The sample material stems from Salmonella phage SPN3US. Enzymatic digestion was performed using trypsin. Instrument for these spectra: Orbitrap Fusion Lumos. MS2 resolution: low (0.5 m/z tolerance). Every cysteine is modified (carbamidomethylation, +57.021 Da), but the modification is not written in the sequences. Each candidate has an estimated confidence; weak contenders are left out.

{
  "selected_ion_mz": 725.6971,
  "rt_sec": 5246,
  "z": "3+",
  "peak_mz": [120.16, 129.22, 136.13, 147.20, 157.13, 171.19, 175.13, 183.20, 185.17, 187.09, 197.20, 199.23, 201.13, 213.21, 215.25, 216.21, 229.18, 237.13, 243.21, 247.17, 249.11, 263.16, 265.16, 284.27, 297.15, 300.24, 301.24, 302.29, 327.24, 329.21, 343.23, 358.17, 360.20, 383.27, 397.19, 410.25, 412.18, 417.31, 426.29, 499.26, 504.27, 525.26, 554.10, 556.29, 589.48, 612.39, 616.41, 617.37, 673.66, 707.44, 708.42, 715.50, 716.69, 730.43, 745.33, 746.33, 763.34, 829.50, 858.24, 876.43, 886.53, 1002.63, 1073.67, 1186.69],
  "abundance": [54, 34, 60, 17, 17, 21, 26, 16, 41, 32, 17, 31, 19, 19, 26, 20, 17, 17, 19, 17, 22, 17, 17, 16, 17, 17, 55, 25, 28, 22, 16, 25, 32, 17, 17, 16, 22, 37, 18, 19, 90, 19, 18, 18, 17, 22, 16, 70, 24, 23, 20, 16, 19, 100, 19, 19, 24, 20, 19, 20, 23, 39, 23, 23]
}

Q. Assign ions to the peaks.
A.
m/z 175.13: y1 +R
m/z 360.20: y3 +GQ
m/z 417.31: y4 +G
m/z 504.27: y5 +S
m/z 617.37: y6 +L
m/z 730.43: y7 +L
m/z 829.50: y8 +V
m/z 886.53: y9 +G
m/z 1186.69: y12 +GEN
m/z 263.16: b2 +M(+15.99)D
m/z 763.34: b7
m/z 876.43: b8 +I
m/z 157.13: y1-H2O
m/z 343.23: y3-NH3
m/z 745.33: b7-H2O
m/z 120.16: a1

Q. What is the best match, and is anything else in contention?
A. M(+15.99)DNGLDTIIGENGVLLSGGQR (0.99)

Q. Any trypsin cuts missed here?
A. The peptide contains none.